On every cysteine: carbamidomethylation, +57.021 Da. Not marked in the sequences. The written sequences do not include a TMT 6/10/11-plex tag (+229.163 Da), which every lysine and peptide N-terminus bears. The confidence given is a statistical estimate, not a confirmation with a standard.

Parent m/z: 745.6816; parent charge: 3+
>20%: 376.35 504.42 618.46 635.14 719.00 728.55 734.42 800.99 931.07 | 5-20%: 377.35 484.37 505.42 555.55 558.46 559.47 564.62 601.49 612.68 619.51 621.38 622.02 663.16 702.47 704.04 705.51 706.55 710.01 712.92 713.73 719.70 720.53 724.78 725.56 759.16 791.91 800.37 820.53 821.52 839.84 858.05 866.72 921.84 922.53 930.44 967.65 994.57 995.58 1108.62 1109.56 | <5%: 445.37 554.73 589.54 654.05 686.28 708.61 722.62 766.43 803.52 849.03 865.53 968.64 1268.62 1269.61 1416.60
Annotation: y1 +K (376.35) | y2 +Q (504.42) | y3 +N (618.46) | y5 +TT (820.53) | y6 +M[Oxidation] (967.65) | y6++ (484.37) | y7++ +C (564.62) | y8++ +N (621.38) | b3 +SGA (445.37) | b4 +I (558.46) | b5 +M[Oxidation] (705.51) | b6 +C (865.53) | b7 +E (994.57) | b8 +N (1108.62) | b9 +C (1268.62) | b9++ (635.14) | b10++ +M[Oxidation] (708.61) | b13++ +TTN (866.72) | b14++ +Q (930.44) | y3-NH3 (601.49) | y4-NH3 (702.47) | y5-NH3 (803.52) | y7-H2O (1109.56) | y13-H2O++ (922.53) | b12-H2O++ (800.37) | y1 M+1 (377.35) | y2 M+1 (505.42) | b4 M+1 (559.47) | y3 M+1 (619.51) | b5 M+1 (706.55) | y5 M+1 (821.52)
What it could be:
1) SGAIM[Oxidation]CENCM[Oxidation]TTNQK (secure, 99%)
Modifications: oxidation on M5 and oxidation on M10
Molecular formula: C82[13C]8H153N23[15N]2O32S4
Explained intensity: 42%
Bonds covered: 11 of 14
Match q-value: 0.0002
Precursor neutral mass: 2234.023 Da
Stretches of unproven order: S1-A3

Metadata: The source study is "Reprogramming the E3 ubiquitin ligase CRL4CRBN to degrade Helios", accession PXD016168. Sample origin: Homo sapiens. Conditions of this sample: run type: fraction series; strain: Jurkat; material: cells; health: T-cell acute lymphoblastic leukemia cell line; time: 4 hours; tmt channels: vehicle (DMSO) x3, ALV1 1 µM, ALV2 1 µM; fraction: 20. Protease: trypsin. Instrument = Orbitrap Fusion Lumos; fragmentation = CID. Low-resolution MS/MS; allow 0.5 m/z on fragment masses.